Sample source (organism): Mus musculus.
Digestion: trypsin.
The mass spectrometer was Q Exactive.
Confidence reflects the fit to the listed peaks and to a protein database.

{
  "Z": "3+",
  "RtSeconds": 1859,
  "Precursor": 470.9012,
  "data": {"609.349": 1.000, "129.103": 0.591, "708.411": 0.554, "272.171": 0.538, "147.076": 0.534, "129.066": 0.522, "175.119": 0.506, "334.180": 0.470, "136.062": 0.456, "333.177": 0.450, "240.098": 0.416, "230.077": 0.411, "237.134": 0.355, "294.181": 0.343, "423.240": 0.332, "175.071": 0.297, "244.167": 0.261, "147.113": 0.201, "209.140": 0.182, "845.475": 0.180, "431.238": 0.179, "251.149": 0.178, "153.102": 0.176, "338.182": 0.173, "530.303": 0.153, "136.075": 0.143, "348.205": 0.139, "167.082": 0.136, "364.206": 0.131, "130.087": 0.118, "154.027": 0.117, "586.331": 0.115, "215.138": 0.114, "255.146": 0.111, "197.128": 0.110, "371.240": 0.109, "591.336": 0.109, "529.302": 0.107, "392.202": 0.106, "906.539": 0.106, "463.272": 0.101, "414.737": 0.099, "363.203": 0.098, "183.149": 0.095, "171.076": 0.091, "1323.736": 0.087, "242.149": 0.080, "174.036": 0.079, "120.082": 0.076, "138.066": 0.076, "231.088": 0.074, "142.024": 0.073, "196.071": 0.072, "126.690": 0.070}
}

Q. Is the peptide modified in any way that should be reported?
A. Yes. Modification list: phosphorylation on T3.

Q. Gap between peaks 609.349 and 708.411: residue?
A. Between the peaks lies a gap of 99.062, matching valine (V), for which the residue mass is 99.068.

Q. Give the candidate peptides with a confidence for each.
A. SST(+79.97)PLHVHTVPR (fairly high)

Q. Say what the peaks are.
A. {"a2": 147.076, "b2": 175.071, "y1": 175.119, "y2-NH3": 255.146, "y2": 272.171, "int VHT": 338.182, "int PLH": 348.205, "y3": 371.240, "y7²⁺": 423.240, "y5-H2O": 591.336, "y5": 609.349, "y6": 708.411, "y7": 845.475}

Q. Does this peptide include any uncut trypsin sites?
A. None present.

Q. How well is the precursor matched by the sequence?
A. The error is +0.1 ppm relative to the theoretical m/z of 470.9012.

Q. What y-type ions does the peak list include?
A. y1, y2, y3, y5, y6 and y7.

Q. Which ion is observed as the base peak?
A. m/z 609.349 is identified as y5, representing the last 5 residues (HTVPR), charge 1+.